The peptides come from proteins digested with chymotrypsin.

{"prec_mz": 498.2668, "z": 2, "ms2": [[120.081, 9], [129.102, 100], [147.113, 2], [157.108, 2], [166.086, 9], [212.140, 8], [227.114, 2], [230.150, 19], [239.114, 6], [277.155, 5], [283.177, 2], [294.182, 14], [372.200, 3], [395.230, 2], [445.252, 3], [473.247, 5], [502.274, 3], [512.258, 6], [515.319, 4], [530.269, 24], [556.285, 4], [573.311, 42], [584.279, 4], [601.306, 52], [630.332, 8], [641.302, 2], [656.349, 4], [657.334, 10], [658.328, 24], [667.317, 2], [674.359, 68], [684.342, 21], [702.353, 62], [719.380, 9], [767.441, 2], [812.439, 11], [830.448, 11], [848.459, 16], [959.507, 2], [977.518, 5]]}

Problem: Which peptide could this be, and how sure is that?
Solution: RSQTGATKF (confidence 0.99)

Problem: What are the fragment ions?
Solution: 674.36 = a(7) | 702.35 = b(7) | 601.31 = b(6) | 573.31 = a(6) | 530.27 = b(5) | 684.34 = b(7)-H2O | 230.15 = internal-TK | 294.18 = y(2) | 812.44 = b(8)-H2O | 830.45 = b(8) | 120.08 = imm. F | 166.09 = y(1) | 212.14 = internal-TK-H2O | 512.26 = b(5)-H2O | 473.25 = b(4) | 277.16 = y(2)-NH3 | 584.28 = b(6)-NH3 | 372.20 = b(3) | 502.27 = a(5) | 445.25 = a(4) | 227.11 = b(2)-NH3 | 395.23 = y(3)